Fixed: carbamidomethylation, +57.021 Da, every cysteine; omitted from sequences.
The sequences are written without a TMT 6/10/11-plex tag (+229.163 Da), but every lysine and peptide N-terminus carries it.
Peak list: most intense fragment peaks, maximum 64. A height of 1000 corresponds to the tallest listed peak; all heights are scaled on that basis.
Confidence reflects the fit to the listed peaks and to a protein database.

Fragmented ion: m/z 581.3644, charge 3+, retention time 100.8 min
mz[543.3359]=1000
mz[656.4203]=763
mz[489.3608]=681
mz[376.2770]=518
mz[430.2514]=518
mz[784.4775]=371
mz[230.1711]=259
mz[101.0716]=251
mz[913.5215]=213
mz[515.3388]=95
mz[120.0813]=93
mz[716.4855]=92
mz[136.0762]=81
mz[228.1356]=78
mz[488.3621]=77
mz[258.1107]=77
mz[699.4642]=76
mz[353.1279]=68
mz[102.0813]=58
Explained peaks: {"y1 +K": 376.2770, "y2 +L": 489.3608, "y4 +NI": 716.4855, "b2 +AE": 430.2514, "b3 +L": 543.3359, "b4 +I": 656.4203, "b5 +Q": 784.4775, "b6 +E": 913.5215, "y4-17": 699.4642, "a3": 515.3388, "int LN": 228.1356, "int QE": 258.1107, "Imm-Q": 101.0716, "cleaved tag": 230.1711}
Call: AELIQELNILK
Est. probability: 0.99
PTMs: only the fixed ones; Chemical formula: C74[13C]8H142N16[15N]2O22; Matched intensity: 93%; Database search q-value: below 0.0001; From protein: Microtubule-associated protein RP/EB family member 1 (mapre1b, A0A8M2B926); Location: 202-212; Taxon: Danio rerio

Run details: The sample under study is from Danio rerio. Sample details: material: testis; time: 21 days exposure. Digestion: trypsin. Acquisition was done on Q Exactive.